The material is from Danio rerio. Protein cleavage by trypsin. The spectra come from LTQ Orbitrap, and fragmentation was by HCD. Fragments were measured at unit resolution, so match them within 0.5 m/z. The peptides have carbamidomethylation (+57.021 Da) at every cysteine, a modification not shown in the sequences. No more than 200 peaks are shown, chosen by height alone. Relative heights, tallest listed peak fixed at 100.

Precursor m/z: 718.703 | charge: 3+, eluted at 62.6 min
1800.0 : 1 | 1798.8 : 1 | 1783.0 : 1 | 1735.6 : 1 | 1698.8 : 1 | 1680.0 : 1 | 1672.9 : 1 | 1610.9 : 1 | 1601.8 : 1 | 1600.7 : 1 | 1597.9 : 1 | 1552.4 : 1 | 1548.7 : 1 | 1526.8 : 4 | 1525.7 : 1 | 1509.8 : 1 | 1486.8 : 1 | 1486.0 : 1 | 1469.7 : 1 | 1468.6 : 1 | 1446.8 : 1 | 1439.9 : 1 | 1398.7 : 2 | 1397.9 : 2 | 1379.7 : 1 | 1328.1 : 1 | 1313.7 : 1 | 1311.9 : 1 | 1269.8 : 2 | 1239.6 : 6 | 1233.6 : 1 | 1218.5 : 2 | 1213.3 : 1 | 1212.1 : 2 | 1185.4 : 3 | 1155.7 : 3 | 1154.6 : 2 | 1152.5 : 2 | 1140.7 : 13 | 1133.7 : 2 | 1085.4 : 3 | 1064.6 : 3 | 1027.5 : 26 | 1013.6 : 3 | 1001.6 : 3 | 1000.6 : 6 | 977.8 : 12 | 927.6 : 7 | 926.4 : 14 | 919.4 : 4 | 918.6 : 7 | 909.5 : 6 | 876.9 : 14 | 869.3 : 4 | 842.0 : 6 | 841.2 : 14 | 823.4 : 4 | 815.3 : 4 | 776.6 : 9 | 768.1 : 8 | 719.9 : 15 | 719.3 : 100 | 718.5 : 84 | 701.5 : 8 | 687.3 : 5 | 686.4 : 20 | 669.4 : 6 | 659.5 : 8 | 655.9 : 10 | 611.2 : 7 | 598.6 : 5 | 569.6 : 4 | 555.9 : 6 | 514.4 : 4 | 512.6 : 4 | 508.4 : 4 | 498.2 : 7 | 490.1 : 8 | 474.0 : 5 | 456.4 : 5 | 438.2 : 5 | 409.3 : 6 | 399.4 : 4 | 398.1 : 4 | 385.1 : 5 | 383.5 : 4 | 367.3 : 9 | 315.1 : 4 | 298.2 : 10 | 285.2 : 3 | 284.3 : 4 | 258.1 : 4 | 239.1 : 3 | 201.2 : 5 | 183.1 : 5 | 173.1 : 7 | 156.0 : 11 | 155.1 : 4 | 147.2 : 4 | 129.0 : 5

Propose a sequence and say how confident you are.
EATTAEQLRPLFQQADAKH (prob. 0.99)

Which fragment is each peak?
y1 (156.0), a2 (173.1), b2-H2O (183.1), b2 (201.2), y2 (284.3), b4-H2O (385.1), y7^2 (399.4), y11^2 (655.9), y6 (669.4), y13^2 (776.6), y14^2 (841.2), y15^2 (876.9), y17^2 (977.8), b9 (1000.6), b9 iso1 (1001.6), y10 (1154.6), b16 (1800.0)

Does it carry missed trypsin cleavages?
The sequence shows 1: after K18.

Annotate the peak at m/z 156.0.
Peak at m/z 156.0, assigned y1: the last residue (H), charge 1+.

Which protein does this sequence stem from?
Betaine--homocysteine S-methyltransferase 1 (bhmt, Q32LQ4), residues 382 to 400.